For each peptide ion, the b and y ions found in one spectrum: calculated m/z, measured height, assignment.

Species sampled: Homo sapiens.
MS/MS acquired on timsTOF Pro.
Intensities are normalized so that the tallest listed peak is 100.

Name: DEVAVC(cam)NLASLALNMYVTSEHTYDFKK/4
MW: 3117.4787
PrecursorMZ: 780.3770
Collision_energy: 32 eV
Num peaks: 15
245.077 100 b2
344.145 66 b3
415.182 45 b4
577.777 89 y9 2+
628.301 75 y10 2+
759.367 22 y12 2+
788.324 63 b7
801.414 38 y6
824.887 40 y13 2+
881.909 79 y14 2+
901.408 63 b8
938.451 69 y15 2+
973.969 90 y16 2+
1074.027 26 y18 2+
1255.595 50 y10

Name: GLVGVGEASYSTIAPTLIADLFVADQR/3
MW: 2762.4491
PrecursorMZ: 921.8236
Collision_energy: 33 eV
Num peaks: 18
368.193 91 y6 2+
418.204 58 y3
424.735 70 y7 2+
426.271 75 b5
483.293 100 b6
489.242 77 y4
588.310 66 y5
612.335 8 b7
681.375 16 y12 2+
683.372 76 b8
729.901 66 y13 2+
735.378 79 y6
963.489 31 y8
1020.500 50 b11
1034.526 36 y9
1121.547 21 b12
1147.611 32 y10
1361.742 24 y12

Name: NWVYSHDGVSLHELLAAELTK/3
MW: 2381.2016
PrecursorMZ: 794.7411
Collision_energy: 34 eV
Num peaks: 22
361.245 100 y3
400.198 37 b3
562.819 67 y10 2+
563.261 71 b4
573.254 45 b10 2+
650.293 52 b5
698.326 88 b12 2+
740.922 6 y14 2+
745.445 35 y7
762.847 36 b13 2+
819.389 42 b14 2+
858.529 44 y8
902.379 22 b7
910.481 65 y17 2+
959.401 14 b8
987.572 45 y9
992.013 80 y18 2+
1011.489 64 b18 2+
1041.547 70 y19 2+
1058.469 53 b9
1124.631 6 y10
1258.585 23 b11

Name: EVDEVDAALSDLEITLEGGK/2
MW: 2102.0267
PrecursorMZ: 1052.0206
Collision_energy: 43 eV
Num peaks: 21
344.145 53 b3
390.198 84 y4
473.188 61 b4
503.282 100 y5
572.256 91 b5
604.330 71 y6
687.283 55 b6
717.414 60 y7
758.320 65 b7
829.357 61 b8
846.457 20 y8
942.441 51 b9
959.541 63 y9
1029.474 43 b10
1074.568 35 y10
1161.600 52 y11
1274.684 30 y12
1345.721 13 y13
1416.758 15 y14
1531.785 14 y15
1600.759 29 b15

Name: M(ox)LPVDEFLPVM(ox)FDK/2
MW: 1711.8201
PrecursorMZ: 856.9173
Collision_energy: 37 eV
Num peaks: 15
261.127 100 b2
358.180 78 b3
409.208 44 y3
556.244 47 y4
655.312 54 y5
701.317 92 b6
752.365 43 y6
848.386 25 b7
865.449 47 y7
961.470 61 b8
1012.517 16 y8
1058.523 42 b9
1141.560 32 y9
1256.587 23 y10
1452.708 64 y12

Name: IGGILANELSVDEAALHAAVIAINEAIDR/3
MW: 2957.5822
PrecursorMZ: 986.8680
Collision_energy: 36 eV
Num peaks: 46
228.134 72 b3
341.218 100 b4
403.230 30 y3
454.302 57 b5
474.267 27 y4
507.783 51 y9 2+
525.340 53 b6
603.310 39 y5
639.382 35 b7
696.883 61 y13 2+
717.353 54 y6
753.425 28 y14 2+
768.425 47 b8
788.944 30 y15 2+
824.462 67 y16 2+
830.437 46 y7
852.452 38 b17 2+
881.509 34 b9
887.970 33 b18 2+
888.984 36 y17 2+
901.474 23 y8
923.489 35 b19 2+
946.497 49 y18 2+
968.541 25 b10
973.023 33 b20 2+
996.031 44 y19 2+
1014.558 38 y9
1029.565 25 b21 2+
1039.547 73 y20 2+
1065.084 31 b22 2+
1096.089 50 y21 2+
1113.626 19 y10
1121.626 60 b23 2+
1160.611 43 y22 2+
1182.636 38 b12
1184.663 32 y11
1217.632 65 y23 2+
1253.151 25 y24 2+
1255.700 20 y12
1278.687 33 b26 2+
1309.693 12 y25 2+
1311.679 42 b13
1392.759 24 y13
1423.256 9 y28 2+
1566.837 12 b16
1576.881 13 y15

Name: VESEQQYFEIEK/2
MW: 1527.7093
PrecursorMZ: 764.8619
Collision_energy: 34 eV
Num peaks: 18
229.118 43 b2
276.155 5 y2
316.150 34 b3
389.239 48 y3
445.193 51 b4
518.282 47 y4
573.251 49 b5
665.350 23 y5
701.310 26 b6
828.414 100 y6
864.373 10 b7
956.472 72 y7
1011.442 50 b8
1084.531 46 y8
1140.484 31 b9
1213.573 56 y9
1300.606 28 y10
1429.648 19 y11

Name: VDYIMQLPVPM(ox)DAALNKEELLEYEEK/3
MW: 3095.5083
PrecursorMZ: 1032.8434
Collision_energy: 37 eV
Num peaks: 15
378.166 84 b3
405.198 13 y3
491.250 54 b4
568.261 43 y4
622.291 30 b5
750.349 52 b6
863.433 65 b7
960.486 40 b8
1019.488 100 y17 2+
1117.548 26 y19 2+
1174.091 36 y20 2+
1238.120 43 y21 2+
1303.640 41 y22 2+
1303.642 14 b11
1309.652 26 y10

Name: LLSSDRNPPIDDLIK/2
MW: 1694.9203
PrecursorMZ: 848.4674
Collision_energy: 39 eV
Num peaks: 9
373.281 88 y3
488.308 92 y4
516.266 100 b5
603.335 63 y5
786.410 83 b7
883.463 73 b8
1093.600 27 b10
1208.627 59 b11
1323.654 63 b12

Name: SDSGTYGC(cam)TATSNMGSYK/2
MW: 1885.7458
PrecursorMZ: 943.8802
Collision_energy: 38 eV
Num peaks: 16
397.208 58 y3
448.167 75 b5
454.230 72 y4
585.270 60 y5
611.231 85 b6
668.252 36 b7
699.313 7 y6
786.345 39 y7
887.393 49 y8
929.331 50 b9
958.430 9 y9
1000.368 70 b10
1059.478 29 y10
1188.447 9 b12
1219.508 100 y11
1276.530 55 y12

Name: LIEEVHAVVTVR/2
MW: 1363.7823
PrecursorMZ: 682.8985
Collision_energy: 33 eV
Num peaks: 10
375.235 38 y3
474.303 42 y4
485.261 92 b4
573.372 100 y5
584.329 20 b5
644.409 30 y6
721.388 54 b6
781.468 42 y7
880.536 75 y8
1138.621 65 y10

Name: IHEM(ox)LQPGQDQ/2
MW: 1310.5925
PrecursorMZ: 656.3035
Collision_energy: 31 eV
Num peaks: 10
262.103 76 y2
380.193 83 b3
390.162 92 y3
447.183 100 y4
527.228 72 b4
544.236 66 y5
640.312 22 b5
768.371 84 b6
922.445 45 b8
1165.531 48 b10

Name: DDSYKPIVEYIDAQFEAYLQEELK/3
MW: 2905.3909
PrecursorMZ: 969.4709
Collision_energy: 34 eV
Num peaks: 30
389.239 43 y3
481.157 62 b4
518.282 44 y4
605.785 82 b10 2+
609.251 36 b5
635.322 100 y10 2+
646.341 92 y5
662.327 93 b11 2+
699.351 6 y11 2+
719.840 47 b12 2+
734.870 73 y12 2+
755.359 66 b13 2+
759.425 39 y6
819.388 77 b7
848.925 33 y14 2+
892.923 59 b15 2+
918.457 16 b8
922.488 56 y7
957.444 8 b16 2+
992.962 59 b17 2+
993.525 54 y8
1047.499 37 b9
1122.568 26 y9
1195.065 52 b20 2+
1210.563 29 b10
1269.636 82 y10
1323.647 27 b11
1324.108 56 b22 2+
1380.650 44 b23 2+
1397.695 39 y11

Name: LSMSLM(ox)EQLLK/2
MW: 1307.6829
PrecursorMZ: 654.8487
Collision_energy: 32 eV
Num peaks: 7
260.197 84 y2
332.164 100 b3
532.280 77 b5
890.502 61 y7
1049.501 34 b9
1108.574 5 y9
1162.585 52 b10